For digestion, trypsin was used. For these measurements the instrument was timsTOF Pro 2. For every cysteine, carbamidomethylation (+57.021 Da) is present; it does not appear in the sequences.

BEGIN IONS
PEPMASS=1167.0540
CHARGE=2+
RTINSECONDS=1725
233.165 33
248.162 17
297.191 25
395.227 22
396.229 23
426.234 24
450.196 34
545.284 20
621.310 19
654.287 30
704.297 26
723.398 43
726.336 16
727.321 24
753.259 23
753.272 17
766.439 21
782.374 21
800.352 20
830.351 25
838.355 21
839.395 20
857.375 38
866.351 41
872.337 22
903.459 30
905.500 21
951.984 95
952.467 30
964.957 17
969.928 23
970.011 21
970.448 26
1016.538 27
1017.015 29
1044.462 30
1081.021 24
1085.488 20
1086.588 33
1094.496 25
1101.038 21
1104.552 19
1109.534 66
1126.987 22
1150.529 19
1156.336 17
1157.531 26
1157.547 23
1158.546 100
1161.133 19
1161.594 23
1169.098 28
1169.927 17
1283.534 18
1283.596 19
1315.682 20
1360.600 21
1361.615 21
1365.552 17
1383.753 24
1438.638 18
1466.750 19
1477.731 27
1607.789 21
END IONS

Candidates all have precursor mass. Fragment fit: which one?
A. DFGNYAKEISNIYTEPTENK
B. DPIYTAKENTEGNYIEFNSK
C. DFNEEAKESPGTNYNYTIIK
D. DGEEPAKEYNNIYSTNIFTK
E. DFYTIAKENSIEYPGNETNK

Choice D (DGEEPAKEYNNIYSTNIFTK). Matched ions (b and y): 1 for A, 1 for B, 1 for C, 12 for D and 1 for E.

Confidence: almost certain, 99%
Matched peaks: 1158.546: p-NH3^2 | 951.984: y16^2 | 1109.534: y19^2 | 723.398: y6 | 1086.588: y9 | 903.459: y15^2 | 1477.731: y12 | 297.191: internal PAK | 426.234: internal EPAK | 727.321: b7 | 1081.021: y18^2 | 969.928: b17^2 | 395.227: y3 | 1361.615: b12 13C | 1101.038: y19-NH3^2 | 838.355: b8-H2O | 1360.600: b12 | 1085.488: b19-NH3^2 | 248.162: y2